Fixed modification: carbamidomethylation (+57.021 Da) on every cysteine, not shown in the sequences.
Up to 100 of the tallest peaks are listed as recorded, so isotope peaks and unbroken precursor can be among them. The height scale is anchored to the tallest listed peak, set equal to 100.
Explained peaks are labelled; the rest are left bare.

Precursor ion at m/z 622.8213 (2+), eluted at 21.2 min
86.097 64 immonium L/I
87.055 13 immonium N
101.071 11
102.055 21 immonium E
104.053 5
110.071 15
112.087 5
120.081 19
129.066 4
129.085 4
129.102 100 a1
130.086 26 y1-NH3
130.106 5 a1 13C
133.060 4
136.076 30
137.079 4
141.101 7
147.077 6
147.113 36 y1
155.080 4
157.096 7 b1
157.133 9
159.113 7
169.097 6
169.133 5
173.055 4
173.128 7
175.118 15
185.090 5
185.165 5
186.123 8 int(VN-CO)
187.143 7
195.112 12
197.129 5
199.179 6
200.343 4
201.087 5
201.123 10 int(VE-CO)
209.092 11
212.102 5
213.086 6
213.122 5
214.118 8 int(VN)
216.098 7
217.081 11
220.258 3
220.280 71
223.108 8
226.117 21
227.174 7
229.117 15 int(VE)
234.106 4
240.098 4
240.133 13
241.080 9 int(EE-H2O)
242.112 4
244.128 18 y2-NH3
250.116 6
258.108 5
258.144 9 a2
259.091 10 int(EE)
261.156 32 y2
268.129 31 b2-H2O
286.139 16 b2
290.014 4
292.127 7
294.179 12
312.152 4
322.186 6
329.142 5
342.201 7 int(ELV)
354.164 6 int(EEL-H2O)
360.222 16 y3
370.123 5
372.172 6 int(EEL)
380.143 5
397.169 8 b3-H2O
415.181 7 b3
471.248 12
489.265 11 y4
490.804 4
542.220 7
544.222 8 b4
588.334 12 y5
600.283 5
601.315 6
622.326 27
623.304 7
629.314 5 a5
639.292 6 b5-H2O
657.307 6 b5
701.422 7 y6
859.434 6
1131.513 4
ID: (+27.99)-KEEELVEVNK
Chance of being right: 0.75
Lower-ranked matches: K(+27.99)EEELVEVNK [0.10]
Observed mass: 1243.628 Da

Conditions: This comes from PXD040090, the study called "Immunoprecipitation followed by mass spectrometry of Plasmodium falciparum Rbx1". The sample was taken from Plasmodium falciparum 3D7. Experimental condition: genotype: episomal PfRbx1-myc expression; treatment: Myc-Trap immunoprecipitation; extract: anti-Myc immunoprecipitate eluate. For digestion, trypsin was used. How were the spectra acquired? On Q Exactive HF, using HCD.